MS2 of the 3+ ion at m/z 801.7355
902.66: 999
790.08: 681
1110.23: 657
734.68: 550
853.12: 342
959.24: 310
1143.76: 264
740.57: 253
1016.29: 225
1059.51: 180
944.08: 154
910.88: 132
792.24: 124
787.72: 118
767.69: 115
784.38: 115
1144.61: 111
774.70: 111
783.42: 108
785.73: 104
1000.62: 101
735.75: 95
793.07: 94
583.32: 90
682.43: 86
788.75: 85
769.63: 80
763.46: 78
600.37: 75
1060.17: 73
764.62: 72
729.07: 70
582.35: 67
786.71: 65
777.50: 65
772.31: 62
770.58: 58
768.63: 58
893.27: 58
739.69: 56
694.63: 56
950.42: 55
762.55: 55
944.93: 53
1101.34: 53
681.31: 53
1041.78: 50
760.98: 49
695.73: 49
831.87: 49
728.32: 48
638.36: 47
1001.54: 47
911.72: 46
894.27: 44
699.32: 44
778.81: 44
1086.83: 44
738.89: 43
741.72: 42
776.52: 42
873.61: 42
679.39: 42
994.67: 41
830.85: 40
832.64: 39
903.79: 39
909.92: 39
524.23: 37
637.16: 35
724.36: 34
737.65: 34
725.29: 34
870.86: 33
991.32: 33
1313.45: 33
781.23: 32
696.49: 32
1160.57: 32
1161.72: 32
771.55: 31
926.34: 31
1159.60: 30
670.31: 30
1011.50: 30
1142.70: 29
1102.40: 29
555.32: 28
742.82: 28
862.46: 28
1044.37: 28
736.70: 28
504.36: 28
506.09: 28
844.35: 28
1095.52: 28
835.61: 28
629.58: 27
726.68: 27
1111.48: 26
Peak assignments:
504.36  y(4)
583.32  b(6)-NH3
600.37  b(6)
682.43  b(7)-NH3
699.32  b(7)
740.57  y(19)³⁺
853.12  y(14)²⁺
902.66  y(15)²⁺
959.24  y(16)²⁺
1016.29  y(17)²⁺
1059.51  y(18)²⁺
1110.23  y(19)²⁺
Call: ALTSNIVLNSDYSNFLM[Oxidation]NDKK (very high, 99%)
Chemical formula: C104H167N27O36S; Monoisotopic mass: 2402.1788 Da; Share of listed intensity explained: 35%; Stretches of unproven order: A1-L2, L8-M17, N18-K21

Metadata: The study's record names Bathymodiolus thermophilus and Bathymodiolus azoricus. Cleavage enzyme: trypsin. Fragment masses are of low resolution, good to about 0.5 m/z.